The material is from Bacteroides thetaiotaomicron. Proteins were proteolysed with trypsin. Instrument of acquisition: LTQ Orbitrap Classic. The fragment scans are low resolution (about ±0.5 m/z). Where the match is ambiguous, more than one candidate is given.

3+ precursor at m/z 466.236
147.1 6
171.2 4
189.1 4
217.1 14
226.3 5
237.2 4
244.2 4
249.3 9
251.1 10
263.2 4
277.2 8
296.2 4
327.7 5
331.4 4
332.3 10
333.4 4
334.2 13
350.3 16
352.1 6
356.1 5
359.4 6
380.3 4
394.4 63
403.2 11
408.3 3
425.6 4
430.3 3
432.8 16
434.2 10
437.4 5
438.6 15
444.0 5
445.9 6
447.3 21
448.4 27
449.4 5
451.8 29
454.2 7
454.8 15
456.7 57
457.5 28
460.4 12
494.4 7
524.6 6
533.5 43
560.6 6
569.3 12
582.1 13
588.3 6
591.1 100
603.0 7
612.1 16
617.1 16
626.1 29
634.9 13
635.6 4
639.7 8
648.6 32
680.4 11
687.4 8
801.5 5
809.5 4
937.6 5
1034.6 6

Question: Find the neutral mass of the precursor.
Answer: Multiplying (m/z − 1.00728) by 3 gives a neutral mass of 1395.686 Da.

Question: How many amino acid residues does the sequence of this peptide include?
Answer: It contains 12 residues.

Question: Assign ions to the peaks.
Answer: [(147.1, "y(1)"), (331.4, "y(3)"), (494.4, "y(4)"), (680.4, "y(6)"), (809.5, "y(7)"), (937.6, "y(8)"), (533.5, "y(9)^2+"), (591.1, "y(10)^2+"), (394.4, "y(10)^3+"), (648.6, "y(11)^2+"), (432.8, "y(11)^3+"), (217.1, "b(2)"), (332.3, "b(3)"), (588.3, "b(5)"), (359.4, "b(6)^2+"), (569.3, "b(10)^2+"), (626.1, "b(11)^2+"), (582.1, "y(10)-H2O^2+"), (617.1, "b(11)-H2O^2+"), (189.1, "a(2)")]

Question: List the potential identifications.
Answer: TDDKKEGEYAIK
Confidence: 0.99

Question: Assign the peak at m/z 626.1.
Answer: At m/z 626.1 the ion is b(11)^2+, which denotes the first 11 residues (TDDKKEGEYAI), charge 2+.

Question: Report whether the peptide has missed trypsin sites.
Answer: 2, after K4 and K5.